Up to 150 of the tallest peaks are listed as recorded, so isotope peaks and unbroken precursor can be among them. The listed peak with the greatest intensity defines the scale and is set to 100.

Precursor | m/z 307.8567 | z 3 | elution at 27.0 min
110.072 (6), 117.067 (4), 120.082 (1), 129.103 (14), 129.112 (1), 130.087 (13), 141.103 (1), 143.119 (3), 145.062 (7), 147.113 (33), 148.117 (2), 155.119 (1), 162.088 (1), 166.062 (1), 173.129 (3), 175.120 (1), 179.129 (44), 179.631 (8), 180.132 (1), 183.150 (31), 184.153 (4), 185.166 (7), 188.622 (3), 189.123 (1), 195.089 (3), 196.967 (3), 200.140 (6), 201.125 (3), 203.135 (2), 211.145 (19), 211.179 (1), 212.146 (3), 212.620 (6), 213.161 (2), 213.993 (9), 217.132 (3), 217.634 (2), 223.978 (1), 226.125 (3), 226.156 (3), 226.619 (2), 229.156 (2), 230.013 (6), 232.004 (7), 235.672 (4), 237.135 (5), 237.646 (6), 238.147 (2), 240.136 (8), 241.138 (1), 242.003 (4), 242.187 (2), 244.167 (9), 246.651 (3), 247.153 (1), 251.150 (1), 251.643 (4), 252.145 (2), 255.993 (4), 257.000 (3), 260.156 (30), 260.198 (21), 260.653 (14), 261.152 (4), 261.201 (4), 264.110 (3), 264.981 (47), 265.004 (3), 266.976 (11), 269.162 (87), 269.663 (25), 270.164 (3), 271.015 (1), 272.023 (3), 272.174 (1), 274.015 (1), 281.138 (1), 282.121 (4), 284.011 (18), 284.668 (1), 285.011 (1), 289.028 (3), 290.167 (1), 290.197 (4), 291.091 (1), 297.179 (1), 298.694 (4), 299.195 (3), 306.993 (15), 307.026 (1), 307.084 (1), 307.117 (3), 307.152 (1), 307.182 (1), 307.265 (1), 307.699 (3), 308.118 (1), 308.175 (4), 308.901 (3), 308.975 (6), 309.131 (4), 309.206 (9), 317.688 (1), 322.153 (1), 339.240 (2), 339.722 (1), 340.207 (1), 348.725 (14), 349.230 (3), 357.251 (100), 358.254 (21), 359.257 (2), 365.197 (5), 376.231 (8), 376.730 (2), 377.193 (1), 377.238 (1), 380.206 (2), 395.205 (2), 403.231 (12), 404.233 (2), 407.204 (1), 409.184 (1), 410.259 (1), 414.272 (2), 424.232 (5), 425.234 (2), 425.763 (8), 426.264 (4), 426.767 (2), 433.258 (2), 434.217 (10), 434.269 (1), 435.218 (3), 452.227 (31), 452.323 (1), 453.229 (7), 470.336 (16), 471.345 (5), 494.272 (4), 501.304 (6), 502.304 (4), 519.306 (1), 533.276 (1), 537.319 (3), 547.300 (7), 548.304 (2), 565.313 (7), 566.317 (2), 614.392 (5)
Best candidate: AVHGSLPIK - 99%
Modifications: none; Elemental formula: C42H72N12O11; Matched intensity: 50%; Protein: Pre-mRNA-processing factor 39 (PRPF39, Q86UA1); Position in protein: 556-564; Protein's organism: Homo sapiens; Neutral mass: 920.548 Da; Order not shown by the fragments: none
Annotation: 147.113 [y_1+], 260.198 [y_2+], 357.251 [y_3+], 179.129 [y_3++], 470.336 [y_4+], 235.672 [y_4++], 614.392 [y_6+], 376.231 [y_7++], 425.763 [y_8++], 365.197 [b_4+], 452.227 [b_5+], 226.619 [b_5++], 565.313 [b_6+], 129.103 [y_1-H2O+], 130.087 [y_1-NH3+], 242.187 [y_2-H2O+], 339.240 [y_3-H2O+], 452.323 [y_4-H2O+], 298.694 [y_6-H2O++], 290.167 [b_3-H2O+], 434.217 [b_5-H2O+], 547.300 [b_6-H2O+], 143.119 [a_2+], 424.232 [a_5+], 537.319 [a_6+], 117.067 [int. GS-CO], 145.062 [int. GS], 173.129 [int. SL-CO], 183.150 [int. LP-CO], 195.089 [int. HG], 201.125 [int. SL], 211.145 [int. LP], 237.135 [int. VH], 264.110 [int. HGS-H2O], 282.121 [int. HGS], 395.205 [int. HGSL], 110.072 [H immonium], 148.117 [y_1+ isotope], 179.631 [y_3++ isotope], 180.132 [y_3++ 2nd isotope], 184.153 [int. LP-CO isotope], 212.146 [int. LP isotope], 261.201 [y_2+ isotope], 299.195 [y_6-H2O++ isotope], 358.254 [y_3+ isotope], 359.257 [y_3+ 2nd isotope], 376.730 [y_7++ isotope], 425.234 [a_5+ isotope], 426.264 [y_8++ isotope], 426.767 [y_8++ 2nd isotope], 435.218 [b_5-H2O+ isotope], 453.229 [b_5+ isotope], 548.304 [b_6-H2O+ isotope], 566.317 [b_6+ isotope]

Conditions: The sample under study is from Homo sapiens. The sample was digested using trypsin. The spectra were recorded with HCD fragmentation.